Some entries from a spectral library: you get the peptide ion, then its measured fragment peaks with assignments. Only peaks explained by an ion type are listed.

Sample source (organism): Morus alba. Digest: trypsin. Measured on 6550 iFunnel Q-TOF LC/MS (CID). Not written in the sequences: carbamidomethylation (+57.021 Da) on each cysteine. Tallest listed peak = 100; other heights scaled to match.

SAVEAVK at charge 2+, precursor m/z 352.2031
[60.044, 20] a1+
[72.079, 20] imm. V
[129.102, 6] y1-H2O+
[131.080, 46] a2+
[147.112, 24] y1+
[159.074, 69] b2+
[246.181, 5] y2+
[258.145, 9] b3+
[273.167, 17] y5++
[308.685, 3] y6++
[317.210, 7] y3+
[440.211, 7] b5-H2O+
[446.257, 21] y4+
[545.326, 100] y5+
[557.284, 4] b6+
[616.357, 14] y6+
Match probability: 90%